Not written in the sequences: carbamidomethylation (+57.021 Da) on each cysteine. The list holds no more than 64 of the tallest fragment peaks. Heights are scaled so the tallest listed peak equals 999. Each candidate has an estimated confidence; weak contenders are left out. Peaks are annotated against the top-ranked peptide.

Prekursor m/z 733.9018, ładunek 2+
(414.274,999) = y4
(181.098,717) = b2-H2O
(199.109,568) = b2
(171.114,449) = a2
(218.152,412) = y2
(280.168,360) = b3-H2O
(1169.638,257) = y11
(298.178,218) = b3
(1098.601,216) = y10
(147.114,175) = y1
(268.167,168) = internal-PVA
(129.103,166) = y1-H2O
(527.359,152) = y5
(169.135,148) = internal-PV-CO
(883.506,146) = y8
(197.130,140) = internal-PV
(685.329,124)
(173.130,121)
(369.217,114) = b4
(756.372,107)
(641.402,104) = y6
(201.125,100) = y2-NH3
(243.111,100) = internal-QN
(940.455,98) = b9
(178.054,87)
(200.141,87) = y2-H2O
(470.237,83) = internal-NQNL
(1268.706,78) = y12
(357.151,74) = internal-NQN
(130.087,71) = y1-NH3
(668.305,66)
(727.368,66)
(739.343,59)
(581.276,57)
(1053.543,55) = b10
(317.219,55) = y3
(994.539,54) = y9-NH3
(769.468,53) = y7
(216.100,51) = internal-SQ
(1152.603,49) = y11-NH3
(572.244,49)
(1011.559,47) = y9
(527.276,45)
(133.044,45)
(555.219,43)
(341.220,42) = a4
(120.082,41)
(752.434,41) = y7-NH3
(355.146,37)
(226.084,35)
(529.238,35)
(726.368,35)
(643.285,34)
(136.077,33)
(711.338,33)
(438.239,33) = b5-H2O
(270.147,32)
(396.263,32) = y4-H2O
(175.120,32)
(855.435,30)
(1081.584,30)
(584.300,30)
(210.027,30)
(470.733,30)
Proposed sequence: PTVASQNQNLPVAK
Confidence in the match: confident
Mods: none | Elemental formula: C63H107N19O21 | Monoisotopic mass: 1465.7889 Da | Mass error: +0.1 ppm | Protein match: Phosphatidylinositol-binding clathrin assembly protein (PICALM, Q13492) | Location: 516-529 | Protein's organism: Homo sapiens | Residues the ladder does not order: P1-T2

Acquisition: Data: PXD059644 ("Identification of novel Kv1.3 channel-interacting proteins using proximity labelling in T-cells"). Source species: Homo sapiens. Recorded for this sample: strain: Jurkat clone E6-1; material: cells; medium: RPMI-1640 with 10% FBS. Digested with trypsin. The data come from Q Exactive. Fragment m/z values are singly charged equivalents where a charge could be assigned, and as recorded otherwise.